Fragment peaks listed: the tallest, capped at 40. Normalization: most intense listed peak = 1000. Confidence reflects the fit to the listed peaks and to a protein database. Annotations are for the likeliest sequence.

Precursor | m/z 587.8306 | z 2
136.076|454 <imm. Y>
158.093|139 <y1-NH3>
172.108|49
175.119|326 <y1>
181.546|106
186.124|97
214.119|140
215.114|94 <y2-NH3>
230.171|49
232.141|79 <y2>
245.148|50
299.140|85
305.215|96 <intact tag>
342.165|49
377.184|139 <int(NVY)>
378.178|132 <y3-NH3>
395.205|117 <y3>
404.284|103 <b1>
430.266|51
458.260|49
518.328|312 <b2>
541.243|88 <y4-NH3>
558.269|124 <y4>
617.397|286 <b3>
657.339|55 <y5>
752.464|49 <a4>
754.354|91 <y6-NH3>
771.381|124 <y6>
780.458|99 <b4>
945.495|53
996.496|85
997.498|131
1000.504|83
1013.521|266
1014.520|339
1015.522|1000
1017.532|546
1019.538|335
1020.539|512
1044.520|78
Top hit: [TMTpro]-VNVYYGR [confident, 99%]
Matched intensity: 41%; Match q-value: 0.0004; Protein: Synaptotagmin-11 (Syt11, Q9R0N3); Protein positions: 333-339

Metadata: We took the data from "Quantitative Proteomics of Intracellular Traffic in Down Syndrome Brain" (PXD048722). Species sampled: Mus musculus. The sample: strain: Ts65Dn x B6C3F1 offspring; material: cerebral cortex synaptic fraction; extract: Triton-insoluble synaptic fraction. Digestion enzyme: trypsin. Analysis was carried out on Orbitrap Fusion.